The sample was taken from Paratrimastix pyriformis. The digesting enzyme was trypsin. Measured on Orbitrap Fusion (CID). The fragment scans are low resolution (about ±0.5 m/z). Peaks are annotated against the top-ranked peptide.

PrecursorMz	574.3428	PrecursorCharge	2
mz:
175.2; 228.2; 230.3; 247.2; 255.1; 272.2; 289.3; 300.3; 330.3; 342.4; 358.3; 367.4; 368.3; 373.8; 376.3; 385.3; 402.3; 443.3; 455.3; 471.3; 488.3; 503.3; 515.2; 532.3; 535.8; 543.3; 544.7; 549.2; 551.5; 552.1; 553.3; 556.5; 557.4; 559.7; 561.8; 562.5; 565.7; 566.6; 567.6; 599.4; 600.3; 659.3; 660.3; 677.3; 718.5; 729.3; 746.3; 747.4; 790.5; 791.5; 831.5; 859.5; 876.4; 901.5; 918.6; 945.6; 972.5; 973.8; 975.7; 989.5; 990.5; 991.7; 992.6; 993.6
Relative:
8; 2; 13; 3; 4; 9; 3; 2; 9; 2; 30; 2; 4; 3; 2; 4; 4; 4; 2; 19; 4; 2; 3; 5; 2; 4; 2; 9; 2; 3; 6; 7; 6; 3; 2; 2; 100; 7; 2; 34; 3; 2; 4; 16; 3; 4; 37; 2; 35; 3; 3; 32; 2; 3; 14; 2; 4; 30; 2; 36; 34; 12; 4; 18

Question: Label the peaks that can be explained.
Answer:
175.2,y1 +R
289.3,y2 +N
402.3,y3 +L
549.2,y4 +F
677.3,y5 +Q
790.5,y6 +I
358.3,b1 +(tmt)-Q
471.3,b2 +I
599.4,b3 +Q
746.3,b4 +F
859.5,b5 +L
973.8,b6 +N
272.2,y2-NH3
385.3,y3-NH3
532.3,y4-NH3
660.3,y5-NH3
330.3,a1
443.3,a2
718.5,a4
831.5,a5
945.6,a6
565.7,precursor-H2O^2+
600.3,b3 13C
747.4,b4 13C
791.5,y6 13C

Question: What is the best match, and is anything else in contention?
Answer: {"(tmt)-QIQFLNR": 0.99}

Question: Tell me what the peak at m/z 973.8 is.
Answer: The peak at m/z 973.8 belongs to b6, i.e. the first 6 residues (QIQFLN), charge 1+.

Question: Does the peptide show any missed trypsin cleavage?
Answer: No missed cleavages.

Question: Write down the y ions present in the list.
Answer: y1, y2, y3, y4, y5 and y6.

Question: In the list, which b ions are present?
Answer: b1, b2, b3, b4, b5 and b6.